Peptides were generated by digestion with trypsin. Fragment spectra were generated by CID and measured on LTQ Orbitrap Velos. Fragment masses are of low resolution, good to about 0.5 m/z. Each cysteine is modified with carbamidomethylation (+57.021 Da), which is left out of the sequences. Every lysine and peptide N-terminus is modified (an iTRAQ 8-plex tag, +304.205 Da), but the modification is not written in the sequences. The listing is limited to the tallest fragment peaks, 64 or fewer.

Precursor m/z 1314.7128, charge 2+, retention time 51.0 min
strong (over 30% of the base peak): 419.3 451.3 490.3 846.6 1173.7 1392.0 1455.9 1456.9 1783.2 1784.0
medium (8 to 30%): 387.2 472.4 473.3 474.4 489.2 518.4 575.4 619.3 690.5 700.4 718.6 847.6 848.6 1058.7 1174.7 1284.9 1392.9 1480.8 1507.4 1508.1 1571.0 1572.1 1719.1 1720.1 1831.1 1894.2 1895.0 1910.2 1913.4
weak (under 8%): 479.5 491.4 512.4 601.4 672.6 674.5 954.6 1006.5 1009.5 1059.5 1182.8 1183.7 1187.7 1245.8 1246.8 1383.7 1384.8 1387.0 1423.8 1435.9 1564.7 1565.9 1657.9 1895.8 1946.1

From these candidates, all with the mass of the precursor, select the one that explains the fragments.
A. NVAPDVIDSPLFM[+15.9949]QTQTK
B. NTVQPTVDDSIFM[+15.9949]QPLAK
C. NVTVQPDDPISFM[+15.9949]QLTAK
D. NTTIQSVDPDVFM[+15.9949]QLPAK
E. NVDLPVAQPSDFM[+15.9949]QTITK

C. How many b and y ions does each candidate match? 4 for A, 3 for B, 13 for C, 4 for D and 3 for E.

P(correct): 99%
Fragment assignments:
1173.7 b8
490.3 a2
1456.9 y10 iso1
1455.9 y10
419.3 b1
846.6 b5
1783.2 y13
1784.0 y13 iso1
451.3 y1
1174.7 b8 iso1
1571.0 y11
1058.7 b7
619.3 b3
700.4 b4-H2O
518.4 b2
718.6 b4 or y4-H2O
1572.1 y11 iso1
690.5 a4
601.4 b3-H2O
1383.7 b10
1245.8 y8
1059.5 b7 iso1
1246.8 y8 iso1